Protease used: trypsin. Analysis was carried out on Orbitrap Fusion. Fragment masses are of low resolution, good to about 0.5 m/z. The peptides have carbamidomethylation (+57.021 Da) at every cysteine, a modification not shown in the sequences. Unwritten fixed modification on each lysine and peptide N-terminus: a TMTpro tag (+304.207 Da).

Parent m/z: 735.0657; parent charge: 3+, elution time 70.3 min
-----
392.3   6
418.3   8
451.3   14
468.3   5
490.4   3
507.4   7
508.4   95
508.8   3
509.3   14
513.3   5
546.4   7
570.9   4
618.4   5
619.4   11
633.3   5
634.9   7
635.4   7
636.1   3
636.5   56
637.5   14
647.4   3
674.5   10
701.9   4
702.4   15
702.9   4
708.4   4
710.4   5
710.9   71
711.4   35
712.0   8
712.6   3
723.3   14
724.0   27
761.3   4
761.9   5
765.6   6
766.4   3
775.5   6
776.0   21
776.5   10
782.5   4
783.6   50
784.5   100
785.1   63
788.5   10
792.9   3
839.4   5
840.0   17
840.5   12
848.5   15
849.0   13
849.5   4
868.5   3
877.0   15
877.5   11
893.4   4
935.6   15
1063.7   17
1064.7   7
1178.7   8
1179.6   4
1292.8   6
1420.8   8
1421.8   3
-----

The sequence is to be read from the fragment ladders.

Precursor record: m/z 735.0657 | charge 3+ | neutral mass 2202.175 Da.

y series, read from the C-terminus, starting from water plus a proton (19.018):
y1 451.3: +432.3 = K(+304.21)
y2 508.4: +57.1 = G
y3 636.5: +128.1 = Q
y4 783.6: +147.1 = F
From the final y ion to the whole peptide (MH+): 1419.6 = a stretch that the mass alone does not identify

The b ions, taken from the N-terminus, build up from a proton (1.007):
b1 418.3: +417.3 = L/I with the terminal +304.21
b2 546.4: +128.1 = Q
b3 674.5: +128.1 = Q
b4 788.5: +114.0 = N
b5 935.6: +147.1 = F
b6 1063.7: +128.1 = Q
b7 1178.7: +115.0 = D
b8 1292.8: +114.1 = N
b9 1420.8: +128.0 = Q

This spectrum was matched to LQQNFQDNQFQGK, which has a computed mass of 2202.168 Da. The masses do not tell L from I, so that choice is not read from the ladders.

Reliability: secure, 99%
Labelled peaks: 392.3 is y4(2+), 418.3 is b1, 451.3 is y1, 490.4 is y2-18, 508.4 is y2, 513.3 is y6(2+), 546.4 is b2, 570.9 is y7(2+), 618.4 is y3-18, 619.4 is y3-17, 634.9 is y8(2+), 636.5 is y3, 637.5 is y3 isotope, 674.5 is b3, 701.9 is b9-18(2+), 708.4 is y9(2+), 710.9 is b9(2+), 775.5 is b10-18(2+), 783.6 is y4, 784.5 is b10(2+), 788.5 is b4, 839.4 is b11-18(2+), 848.5 is b11(2+), 877.0 is b12(2+), 935.6 is b5, 1063.7 is b6, 1064.7 is b6 isotope, 1178.7 is b7, 1179.6 is b7 isotope, 1292.8 is b8, 1420.8 is b9, 1421.8 is b9 isotope